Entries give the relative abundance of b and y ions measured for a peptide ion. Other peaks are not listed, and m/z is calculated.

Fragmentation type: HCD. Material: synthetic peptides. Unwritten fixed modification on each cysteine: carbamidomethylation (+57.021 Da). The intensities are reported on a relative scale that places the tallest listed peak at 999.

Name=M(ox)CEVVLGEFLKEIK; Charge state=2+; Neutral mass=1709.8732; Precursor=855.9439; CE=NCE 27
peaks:
MZ: 147.113 int: 177 assignment: y(1)
MZ: 260.197 int: 234 assignment: y(2)
MZ: 308.073 int: 476 assignment: b(2)
MZ: 389.239 int: 122 assignment: y(3)
MZ: 437.116 int: 550 assignment: b(3)
MZ: 517.334 int: 146 assignment: y(4)
MZ: 536.184 int: 740 assignment: b(4)
MZ: 630.419 int: 73 assignment: y(5)
MZ: 635.253 int: 514 assignment: b(5)
MZ: 702.411 int: 30 assignment: y(12)^2
MZ: 726.349 int: 315 assignment: b(12)^2
MZ: 748.337 int: 215 assignment: b(6)
MZ: 777.487 int: 147 assignment: y(6)
MZ: 782.426 int: 63 assignment: y(13)^2
MZ: 782.891 int: 52 assignment: b(13)^2
MZ: 805.358 int: 30 assignment: b(7)
MZ: 906.529 int: 107 assignment: y(7)
MZ: 934.401 int: 73 assignment: b(8)
MZ: 963.551 int: 999 assignment: y(8)
MZ: 1076.635 int: 867 assignment: y(9)
MZ: 1081.469 int: 65 assignment: b(9)
MZ: 1175.703 int: 696 assignment: y(10)
MZ: 1194.553 int: 90 assignment: b(10)
MZ: 1274.772 int: 348 assignment: y(11)
MZ: 1403.814 int: 182 assignment: y(12)
MZ: 1451.691 int: 99 assignment: b(12)
MZ: 1564.775 int: 82 assignment: b(13)
$$$$

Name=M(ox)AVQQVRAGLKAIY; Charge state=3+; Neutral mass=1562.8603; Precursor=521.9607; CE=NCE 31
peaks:
MZ: 182.081 int: 999 assignment: y(1)
MZ: 219.080 int: 586 assignment: b(2)
MZ: 295.165 int: 331 assignment: y(2)
MZ: 318.148 int: 517 assignment: b(3)
MZ: 366.202 int: 17 assignment: y(3)
MZ: 446.207 int: 20 assignment: b(4)
MZ: 446.274 int: 200 assignment: y(8)^2
MZ: 479.250 int: 43 assignment: b(9)^2
MZ: 494.297 int: 176 assignment: y(4)
MZ: 495.808 int: 205 assignment: y(9)^2
MZ: 535.792 int: 27 assignment: b(10)^2
MZ: 559.838 int: 346 assignment: y(10)^2
MZ: 599.840 int: 53 assignment: b(11)^2
MZ: 623.867 int: 973 assignment: y(11)^2
MZ: 635.358 int: 232 assignment: b(12)^2
MZ: 664.403 int: 33 assignment: y(6)
MZ: 673.401 int: 786 assignment: y(12)^2
MZ: 691.900 int: 27 assignment: b(13)^2
MZ: 708.920 int: 374 assignment: y(13)^2
MZ: 735.440 int: 40 assignment: y(7)
MZ: 891.541 int: 23 assignment: y(8)
MZ: 1070.578 int: 19 assignment: b(10)
MZ: 1118.668 int: 33 assignment: y(10)
$$$$

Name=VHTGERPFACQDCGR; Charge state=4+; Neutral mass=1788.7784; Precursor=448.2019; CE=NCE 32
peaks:
MZ: 175.119 int: 383 assignment: y(1)
MZ: 196.589 int: 23 assignment: y(3)^2
MZ: 232.140 int: 354 assignment: y(2)
MZ: 237.135 int: 958 assignment: b(2)
MZ: 338.182 int: 146 assignment: b(3)
MZ: 340.677 int: 38 assignment: b(6)^2
MZ: 389.204 int: 41 assignment: b(7)^2
MZ: 392.171 int: 999 assignment: y(3)
MZ: 462.738 int: 280 assignment: b(8)^2
MZ: 498.257 int: 320 assignment: b(9)^2
MZ: 507.198 int: 648 assignment: y(4)
MZ: 507.200 int: 648 assignment: y(8)^2
MZ: 578.272 int: 127 assignment: b(10)^2
MZ: 635.257 int: 146 assignment: y(5)
MZ: 995.506 int: 29 assignment: b(9)
$$$$

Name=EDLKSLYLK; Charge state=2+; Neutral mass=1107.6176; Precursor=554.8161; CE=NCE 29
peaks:
MZ: 147.113 int: 809 assignment: y(1)
MZ: 245.077 int: 407 assignment: b(2)
MZ: 260.197 int: 338 assignment: y(2)
MZ: 358.161 int: 65 assignment: b(3)
MZ: 376.239 int: 116 assignment: y(6)^2
MZ: 423.260 int: 175 assignment: y(3)
MZ: 432.781 int: 956 assignment: y(7)^2
MZ: 486.256 int: 31 assignment: b(4)
MZ: 490.295 int: 255 assignment: y(8)^2
MZ: 536.344 int: 112 assignment: y(4)
MZ: 573.288 int: 29 assignment: b(5)
MZ: 623.376 int: 999 assignment: y(5)
MZ: 686.372 int: 77 assignment: b(6)
MZ: 751.471 int: 515 assignment: y(6)
MZ: 849.435 int: 220 assignment: b(7)
MZ: 864.555 int: 258 assignment: y(7)
MZ: 962.519 int: 119 assignment: b(8)
MZ: 979.582 int: 43 assignment: y(8)
$$$$

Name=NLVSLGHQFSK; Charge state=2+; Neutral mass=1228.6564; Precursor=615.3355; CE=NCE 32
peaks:
MZ: 147.113 int: 44 assignment: y(1)
MZ: 228.134 int: 640 assignment: b(2)
MZ: 234.145 int: 74 assignment: y(2)
MZ: 327.203 int: 288 assignment: b(3)
MZ: 352.180 int: 13 assignment: y(6)^2
MZ: 361.203 int: 25 assignment: b(7)^2
MZ: 381.213 int: 58 assignment: y(3)
MZ: 408.722 int: 45 assignment: y(7)^2
MZ: 414.235 int: 43 assignment: b(4)
MZ: 452.238 int: 116 assignment: y(8)^2
MZ: 501.772 int: 184 assignment: y(9)^2
MZ: 509.272 int: 106 assignment: y(4)
MZ: 558.314 int: 54 assignment: y(10)^2
MZ: 584.340 int: 5 assignment: b(6)
MZ: 646.331 int: 111 assignment: y(5)
MZ: 703.352 int: 359 assignment: y(6)
MZ: 721.399 int: 14 assignment: b(7)
MZ: 816.436 int: 186 assignment: y(7)
MZ: 849.458 int: 32 assignment: b(8)
MZ: 903.468 int: 999 assignment: y(8)
MZ: 996.526 int: 30 assignment: b(9)
MZ: 1002.537 int: 668 assignment: y(9)
MZ: 1083.558 int: 14 assignment: b(10)
$$$$

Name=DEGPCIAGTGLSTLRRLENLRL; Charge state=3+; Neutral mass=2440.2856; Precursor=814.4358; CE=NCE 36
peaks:
MZ: 132.102 int: 78 assignment: y(1)
MZ: 245.077 int: 454 assignment: b(2)
MZ: 288.203 int: 41 assignment: y(2)
MZ: 302.098 int: 126 assignment: b(3)
MZ: 401.287 int: 43 assignment: y(3)
MZ: 457.283 int: 58 assignment: y(7)^2
MZ: 515.330 int: 84 assignment: y(4)
MZ: 559.182 int: 89 assignment: b(5)
MZ: 644.373 int: 64 assignment: y(5)
MZ: 742.457 int: 70 assignment: y(12)^2
MZ: 757.457 int: 71 assignment: y(6)
MZ: 821.492 int: 146 assignment: y(14)^2
MZ: 850.002 int: 526 assignment: y(15)^2
MZ: 885.521 int: 999 assignment: y(16)^2
MZ: 942.063 int: 285 assignment: y(17)^2
MZ: 1022.078 int: 253 assignment: y(18)^2
MZ: 1070.605 int: 108 assignment: y(19)^2
MZ: 1099.115 int: 119 assignment: y(20)^2
$$$$

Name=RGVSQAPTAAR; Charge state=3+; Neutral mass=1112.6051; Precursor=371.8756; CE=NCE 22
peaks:
MZ: 175.119 int: 36 assignment: y(1)
MZ: 246.156 int: 25 assignment: y(2)
MZ: 258.150 int: 624 assignment: y(5)^2
MZ: 264.648 int: 93 assignment: b(5)^2
MZ: 293.669 int: 27 assignment: y(6)^2
MZ: 300.167 int: 47 assignment: b(6)^2
MZ: 313.198 int: 101 assignment: b(3)
MZ: 317.193 int: 78 assignment: y(3)
MZ: 400.230 int: 100 assignment: b(4)
MZ: 418.241 int: 209 assignment: y(4)
MZ: 515.294 int: 999 assignment: y(5)
MZ: 528.289 int: 746 assignment: b(5)
MZ: 586.331 int: 91 assignment: y(6)
MZ: 599.326 int: 399 assignment: b(6)
$$$$

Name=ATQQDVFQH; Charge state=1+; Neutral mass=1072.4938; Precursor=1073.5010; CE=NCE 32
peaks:
MZ: 156.077 int: 999 assignment: y(1)
MZ: 173.092 int: 45 assignment: b(2)
MZ: 284.135 int: 158 assignment: y(2)
MZ: 301.151 int: 113 assignment: b(3)
MZ: 429.209 int: 149 assignment: b(4)
MZ: 431.204 int: 567 assignment: y(3)
MZ: 530.272 int: 228 assignment: y(4)
MZ: 544.236 int: 540 assignment: b(5)
MZ: 643.305 int: 264 assignment: b(6)
MZ: 645.299 int: 152 assignment: y(5)
MZ: 773.358 int: 85 assignment: y(6)
MZ: 790.373 int: 112 assignment: b(7)
MZ: 918.432 int: 39 assignment: b(8)
$$$$

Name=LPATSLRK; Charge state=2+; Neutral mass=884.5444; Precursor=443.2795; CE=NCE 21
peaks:
MZ: 147.113 int: 9 assignment: y(1)
MZ: 211.144 int: 81 assignment: b(2)
MZ: 282.181 int: 29 assignment: b(3)
MZ: 303.214 int: 3 assignment: y(2)
MZ: 338.211 int: 49 assignment: y(6)^2
MZ: 370.227 int: 10 assignment: b(7)^2
MZ: 383.229 int: 18 assignment: b(4)
MZ: 386.737 int: 999 assignment: y(7)^2
MZ: 416.298 int: 11 assignment: y(3)
MZ: 470.261 int: 4 assignment: b(5)
MZ: 503.330 int: 41 assignment: y(4)
MZ: 604.378 int: 83 assignment: y(5)
MZ: 675.415 int: 208 assignment: y(6)
MZ: 739.446 int: 10 assignment: b(7)
MZ: 772.468 int: 76 assignment: y(7)
$$$$